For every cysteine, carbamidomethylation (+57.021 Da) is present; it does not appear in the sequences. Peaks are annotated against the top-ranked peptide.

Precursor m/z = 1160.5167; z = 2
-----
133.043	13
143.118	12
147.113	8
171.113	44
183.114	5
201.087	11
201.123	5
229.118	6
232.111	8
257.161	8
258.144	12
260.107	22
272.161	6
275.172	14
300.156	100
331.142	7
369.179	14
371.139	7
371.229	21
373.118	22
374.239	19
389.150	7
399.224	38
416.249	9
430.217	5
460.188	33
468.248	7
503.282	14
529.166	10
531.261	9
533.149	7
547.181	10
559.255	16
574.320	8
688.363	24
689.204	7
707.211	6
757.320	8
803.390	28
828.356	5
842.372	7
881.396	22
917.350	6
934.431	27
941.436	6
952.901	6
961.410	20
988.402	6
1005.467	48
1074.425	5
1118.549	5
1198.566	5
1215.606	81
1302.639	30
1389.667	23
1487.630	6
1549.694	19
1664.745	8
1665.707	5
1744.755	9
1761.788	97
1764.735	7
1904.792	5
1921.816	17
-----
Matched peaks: 133.043: imm(C(cam)); 143.118: a2; 147.113: y1; 171.113: b2; 201.087: int AE; 201.123: int EV-CO; 229.118: int EV; 232.111: int VC-CO; 257.161: y2-H2O; 258.144: y2-NH3; 260.107: int VC; 272.161: a3; 275.172: y2; 300.156: b3; 371.139: int EVC-H2O; 371.229: a4; 373.118: int CPD; 374.239: y3; 389.150: int EVC; 399.224: b4; 460.188: int AEVC; 503.282: y4; 531.261: a5; 533.149: int CPDC; 547.181: int PDCSS; 559.255: b5; 574.320: y5; 688.363: y6; 803.390: y7; 881.396: y16²⁺; 934.431: y8; 952.901: y17-NH3²⁺; 961.410: y17²⁺; 1005.467: y9; 1118.549: y10; 1215.606: y11; 1302.639: y12; 1389.667: y13; 1549.694: y14; 1744.755: y16-NH3; 1761.788: y16; 1904.792: y17-NH3; 1921.816: y17
Plausible peptides: {"VAEVCPDCSSPIAMDNAEVQK": 0.99}
Modifications: only the fixed ones
Calculated monoisotopic mass: 2319.0181 Da
Intensity explained: 87%
Backbone bonds with an ion: 18 of 20
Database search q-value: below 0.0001
From protein: Cystatin fetuin-B-type domain-containing protein (A0A8P4G3X5)
Protein's organism: Dicentrarchus labrax
Measured neutral mass: 2319.019 Da
Residues whose order the peaks leave open: V1-A2, P6-D7

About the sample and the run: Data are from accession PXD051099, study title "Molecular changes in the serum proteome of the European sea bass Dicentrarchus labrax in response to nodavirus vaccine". The sample originates from Dicentrarchus labrax. Conditions of this sample: material: blood serum. The proteins underwent trypsin digestion. What were the spectra measured on? Orbitrap Exploris 480.